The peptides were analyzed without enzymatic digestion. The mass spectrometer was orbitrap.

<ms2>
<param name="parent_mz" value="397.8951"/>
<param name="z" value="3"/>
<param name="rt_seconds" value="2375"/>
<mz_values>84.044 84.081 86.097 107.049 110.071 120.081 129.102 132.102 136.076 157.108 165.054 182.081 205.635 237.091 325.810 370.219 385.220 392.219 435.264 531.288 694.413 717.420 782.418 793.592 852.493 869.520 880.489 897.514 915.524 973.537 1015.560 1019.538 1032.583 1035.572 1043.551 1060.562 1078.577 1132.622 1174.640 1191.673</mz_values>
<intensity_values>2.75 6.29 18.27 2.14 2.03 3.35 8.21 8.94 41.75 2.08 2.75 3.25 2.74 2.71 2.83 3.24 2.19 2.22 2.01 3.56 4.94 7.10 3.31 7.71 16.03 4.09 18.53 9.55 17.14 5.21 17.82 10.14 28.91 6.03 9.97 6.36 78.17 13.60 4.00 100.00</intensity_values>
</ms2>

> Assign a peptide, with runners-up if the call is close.
#1 RPRPRAYYL (prob. 0.99)

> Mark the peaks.
immonium L/I (86.097); y(1) (132.102); immonium Y (136.076); b(3)²⁺ (205.635); precursor-NH3³⁺ (392.219); b(6)-NH3 (717.420); y(6) (782.418); a(7) (869.520); b(7)-NH3 (880.489); b(7) (897.514); y(8) (1035.572); b(8)-NH3 (1043.551); precursor (1191.673)

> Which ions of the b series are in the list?
b3 and b7.